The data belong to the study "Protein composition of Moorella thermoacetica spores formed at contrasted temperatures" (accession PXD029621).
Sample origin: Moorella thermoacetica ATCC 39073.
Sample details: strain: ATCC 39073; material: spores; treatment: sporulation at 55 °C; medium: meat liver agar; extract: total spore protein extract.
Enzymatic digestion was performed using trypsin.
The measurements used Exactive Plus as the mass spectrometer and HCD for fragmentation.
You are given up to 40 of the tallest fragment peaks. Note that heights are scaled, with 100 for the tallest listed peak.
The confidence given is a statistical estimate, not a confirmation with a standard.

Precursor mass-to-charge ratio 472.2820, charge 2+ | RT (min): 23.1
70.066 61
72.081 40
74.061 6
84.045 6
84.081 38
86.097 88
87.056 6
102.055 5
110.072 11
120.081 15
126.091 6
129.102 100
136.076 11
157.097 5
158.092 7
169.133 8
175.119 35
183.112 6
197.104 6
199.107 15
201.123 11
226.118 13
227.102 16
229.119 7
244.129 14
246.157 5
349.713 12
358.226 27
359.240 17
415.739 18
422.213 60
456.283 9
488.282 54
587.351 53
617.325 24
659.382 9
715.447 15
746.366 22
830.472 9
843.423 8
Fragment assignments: imm. V 72.08; imm. E-18 84.05; imm. K-17 84.08; imm. L/I 86.10; imm. E 102.06; y1-17 158.09; y1 175.12; a2 201.12; b2 229.12; internal DK 244.13; y6-17(2+) 349.71; y6(2+) 358.23; y3 359.24; y7(2+) 415.74; b4 456.28; y4 488.28; y5 587.35; y6 715.45; y7 830.47
Top hit: LDKVEALR (99%)
Precursor mass error: -0.4 ppm
Explained intensity: 53%
Cleavages seen: 6 of 7
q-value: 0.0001
Observed mass: 942.549 Da